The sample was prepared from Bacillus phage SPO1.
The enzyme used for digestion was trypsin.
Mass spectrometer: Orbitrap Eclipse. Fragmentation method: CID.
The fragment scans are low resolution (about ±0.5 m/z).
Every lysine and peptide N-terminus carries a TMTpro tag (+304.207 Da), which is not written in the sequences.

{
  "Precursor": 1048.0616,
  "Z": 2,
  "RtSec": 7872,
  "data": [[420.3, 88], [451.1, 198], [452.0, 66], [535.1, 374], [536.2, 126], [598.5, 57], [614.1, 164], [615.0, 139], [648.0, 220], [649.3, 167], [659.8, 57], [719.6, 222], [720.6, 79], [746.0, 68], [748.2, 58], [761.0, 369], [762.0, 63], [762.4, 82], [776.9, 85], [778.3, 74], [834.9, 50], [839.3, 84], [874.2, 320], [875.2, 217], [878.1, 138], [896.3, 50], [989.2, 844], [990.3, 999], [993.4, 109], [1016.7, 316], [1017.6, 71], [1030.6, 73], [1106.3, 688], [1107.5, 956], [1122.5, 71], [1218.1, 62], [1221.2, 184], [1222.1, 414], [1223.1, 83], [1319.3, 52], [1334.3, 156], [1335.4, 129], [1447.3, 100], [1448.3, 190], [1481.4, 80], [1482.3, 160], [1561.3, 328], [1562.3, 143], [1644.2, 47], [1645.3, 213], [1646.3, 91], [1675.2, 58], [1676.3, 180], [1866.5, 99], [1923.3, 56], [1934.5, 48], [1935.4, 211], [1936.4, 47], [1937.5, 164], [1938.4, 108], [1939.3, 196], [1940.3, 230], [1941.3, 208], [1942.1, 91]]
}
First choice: DDILIDGGNTYYK, firm
PTMs: only the fixed ones; Chemical formula: C82[13C]14H149N17[15N]4O30; Precursor error: -2.1 ppm; Bond coverage: 9 of 12; Residues the ladder does not order: D1-D2, G7-N9
Interpreted peaks: y1 = 451.1; y1+i = 452.0; b2 = 535.1; b2+i = 536.2; y2 = 614.1; b3 = 648.0; b4 = 761.0; b4+i = 762.0; y3 = 776.9; b5 = 874.2; b5+i = 875.2; y4 = 878.1; b6 = 989.2; y7 = 1106.3; y8 = 1221.2; y9 = 1334.3; y9+i = 1335.4; y10 = 1447.3; b11 = 1481.4